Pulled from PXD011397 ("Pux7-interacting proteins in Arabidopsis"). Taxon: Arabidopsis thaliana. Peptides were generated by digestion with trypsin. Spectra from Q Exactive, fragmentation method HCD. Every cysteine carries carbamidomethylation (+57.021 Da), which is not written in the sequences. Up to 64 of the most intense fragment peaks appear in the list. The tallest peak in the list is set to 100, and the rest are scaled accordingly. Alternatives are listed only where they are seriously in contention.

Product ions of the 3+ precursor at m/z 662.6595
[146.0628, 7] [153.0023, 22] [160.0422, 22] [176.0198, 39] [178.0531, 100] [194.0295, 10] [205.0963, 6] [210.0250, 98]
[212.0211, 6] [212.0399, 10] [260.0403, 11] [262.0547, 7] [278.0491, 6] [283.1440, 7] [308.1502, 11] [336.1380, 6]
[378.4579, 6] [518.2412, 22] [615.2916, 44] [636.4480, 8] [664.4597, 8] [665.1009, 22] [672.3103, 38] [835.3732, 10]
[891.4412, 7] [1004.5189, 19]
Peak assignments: y5 518.2412, y6 +P 615.2916, y6^2+ 308.1502, y7 +G 672.3103, y8 +Y 835.3732, b2 +FG 205.0963, b3 +M 336.1380, b9 891.4412, b10 +L 1004.5189
Candidate peptides:
#1 FGMSPSKGVLFYGPPGCGK (prob. 0.90)
Calculated monoisotopic mass: 1984.9539 Da | Matched intensity: 29% | Cleavages seen: 8 of 18 | Precursor neutral mass: 1984.957 Da | Order not fixed by the main ion series: F1-G2, S4-V9, P15-K19